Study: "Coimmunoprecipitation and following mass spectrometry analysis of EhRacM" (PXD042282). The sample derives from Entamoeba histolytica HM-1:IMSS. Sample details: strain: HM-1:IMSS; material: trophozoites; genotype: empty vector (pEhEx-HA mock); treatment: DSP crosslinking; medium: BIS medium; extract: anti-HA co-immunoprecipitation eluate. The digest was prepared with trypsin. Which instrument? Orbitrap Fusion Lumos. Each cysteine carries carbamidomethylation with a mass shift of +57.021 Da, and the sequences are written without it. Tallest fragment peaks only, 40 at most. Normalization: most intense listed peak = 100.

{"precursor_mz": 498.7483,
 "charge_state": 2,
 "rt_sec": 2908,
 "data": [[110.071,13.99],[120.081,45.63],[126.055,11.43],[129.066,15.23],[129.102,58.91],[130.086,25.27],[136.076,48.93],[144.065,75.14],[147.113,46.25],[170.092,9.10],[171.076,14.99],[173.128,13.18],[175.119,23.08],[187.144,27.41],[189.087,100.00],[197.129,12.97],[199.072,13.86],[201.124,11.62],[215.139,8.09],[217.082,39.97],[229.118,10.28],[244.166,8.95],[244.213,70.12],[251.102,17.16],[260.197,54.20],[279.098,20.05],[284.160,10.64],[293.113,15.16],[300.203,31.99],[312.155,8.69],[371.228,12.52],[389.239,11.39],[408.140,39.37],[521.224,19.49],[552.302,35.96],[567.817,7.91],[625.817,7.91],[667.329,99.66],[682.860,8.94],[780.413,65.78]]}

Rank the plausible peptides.
  DTIDYELK: 0.99

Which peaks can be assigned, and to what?
189.087: a2, 667.329: y5, 780.413: y6, 129.102: y1-H2O, 260.197: y2, 136.076: imm Y, 147.113: y1, 217.082: b2, 408.140: int(DYE), 552.302: y4, 187.144: int(TI-CO), 130.086: y1-NH3, 279.098: int(DY), 521.224: int(IDYE), 251.102: int(DY-CO), 293.113: int(YE), 199.072: b2-H2O, 197.129: int(TI-H2O), 371.228: y3-H2O, 201.124: int(ID-CO), 389.239: y3, 229.118: int(ID), 312.155: b3-H2O, 215.139: int(TI)